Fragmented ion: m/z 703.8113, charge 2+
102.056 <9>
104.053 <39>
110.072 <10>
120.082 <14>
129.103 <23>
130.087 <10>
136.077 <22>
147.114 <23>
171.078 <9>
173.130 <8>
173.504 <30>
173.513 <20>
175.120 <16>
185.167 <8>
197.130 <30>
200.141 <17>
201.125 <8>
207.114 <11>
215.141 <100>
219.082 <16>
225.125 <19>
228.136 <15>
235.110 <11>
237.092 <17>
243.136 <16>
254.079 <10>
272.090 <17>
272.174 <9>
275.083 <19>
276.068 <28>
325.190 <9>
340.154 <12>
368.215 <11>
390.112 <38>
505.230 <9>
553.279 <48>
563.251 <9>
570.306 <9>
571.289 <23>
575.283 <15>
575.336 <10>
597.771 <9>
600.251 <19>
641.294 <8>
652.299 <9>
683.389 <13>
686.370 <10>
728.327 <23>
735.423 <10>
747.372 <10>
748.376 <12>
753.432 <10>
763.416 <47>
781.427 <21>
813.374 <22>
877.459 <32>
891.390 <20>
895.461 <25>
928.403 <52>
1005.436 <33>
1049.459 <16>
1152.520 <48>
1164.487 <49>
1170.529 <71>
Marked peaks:
| m/z | ion |
|---|---|
| 215.141 | a2 |
| 1170.529 | b10 |
| 1164.487 | y10 |
| 553.279 | b5-H2O |
| 1152.520 | b10-H2O |
| 763.416 | b7-H2O |
| 104.053 | immonium M |
| 390.112 | internal NC[Carbamidomethyl]D |
| 877.459 | b8-H2O |
| 276.068 | internal C[Carbamidomethyl]D |
| 571.289 | b5 |
| 781.427 | b7 |
| 225.125 | b2-H2O |
| 275.083 | internal NC[Carbamidomethyl] |
| 600.251 | internal PINC[Carbamidomethyl]D |
| 237.092 | y2 |
| 200.141 | internal IN-CO |
| 219.082 | y2-H2O |
| 243.136 | b2 |
| 1049.459 | y9 |
| 228.136 | internal IN |
| 340.154 | b3-H2O |
| 753.432 | a7 |
| 325.190 | internal PIN |
| 102.056 | a1 |
Best hit: EIDGRPINC[Carbamidomethyl]DMS
Confidence in the match: confident, 99%
Runners-up: nothing close
Calculated mass: 1405.5966 Da
Matched intensity: 55%
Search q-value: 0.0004
Neutral mass: 1405.608 Da
Residues the ladder does not order: E1-I2, G4-R5, P6-I7, N8-D10, M11-S12

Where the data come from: The sample was obtained from Saccharomyces cerevisiae. The sample: method: nano C18 LC, Orbitrap Fusion DDA, label-free. enzyme=trypsin. Fragmented by HCD.